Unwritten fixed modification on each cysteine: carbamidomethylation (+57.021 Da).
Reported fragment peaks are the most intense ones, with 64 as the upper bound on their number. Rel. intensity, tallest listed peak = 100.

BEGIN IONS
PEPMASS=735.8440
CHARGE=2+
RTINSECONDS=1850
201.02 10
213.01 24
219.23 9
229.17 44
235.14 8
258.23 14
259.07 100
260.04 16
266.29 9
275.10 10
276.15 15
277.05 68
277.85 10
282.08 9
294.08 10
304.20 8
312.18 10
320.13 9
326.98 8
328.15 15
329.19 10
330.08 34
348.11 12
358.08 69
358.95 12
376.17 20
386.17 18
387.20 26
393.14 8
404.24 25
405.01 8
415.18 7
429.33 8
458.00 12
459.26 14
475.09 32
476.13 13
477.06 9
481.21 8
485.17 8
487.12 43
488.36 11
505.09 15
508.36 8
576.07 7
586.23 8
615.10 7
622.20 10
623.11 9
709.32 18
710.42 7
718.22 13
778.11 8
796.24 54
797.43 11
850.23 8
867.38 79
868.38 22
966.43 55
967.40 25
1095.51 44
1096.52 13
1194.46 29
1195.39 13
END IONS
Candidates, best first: {"EM(ox)VEVASSFAQEK": 0.99}
Chemical formula: C62H99N15O24S; Mass error: +1.8 ppm; Backbone bonds with an ion: 10 of 12; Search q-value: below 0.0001; Protein match: Uncharacterized methyltransferase YcgJ (ycgJ, O31474); Residues: 70-82; Observed mass: 1469.673 Da; Order not shown by the fragments: E1-M2, E12-K13
Fragment ions:
259.07  b(2)-H2O+
276.15  y(2)+
277.05  b(2)+
348.11  a(3)+
358.08  b(3)-H2O+
358.95  b(3)-H2O+ isotope
376.17  b(3)+
386.17  y(3)-H2O+
387.20  y(3)-NH3+
404.24  y(3)+
475.09  y(4)+
476.13  y(4)+ isotope
487.12  b(4)-H2O+
505.09  b(4)+
586.23  b(5)-H2O+
622.20  y(5)+
709.32  y(6)+
710.42  y(6)+ isotope
796.24  y(7)+
797.43  y(7)+ isotope
867.38  y(8)+
868.38  y(8)+ isotope
966.43  y(9)+
967.40  y(9)+ isotope
1095.51  y(10)+
1096.52  y(10)+ isotope
1194.46  y(11)+
1195.39  y(11)+ isotope

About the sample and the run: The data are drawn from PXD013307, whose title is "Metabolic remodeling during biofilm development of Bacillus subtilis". Taxon: Bacillus subtilis subsp. subtilis NCIB 3610 = ATCC 6051 = DSM 10. Sample conditions: strain: NCIB 3610; material: pellicle biofilm cells; time: 32 h. The protease used was trypsin. Fragmentation type: HCD. The fragment scans are low resolution (about ±0.5 m/z).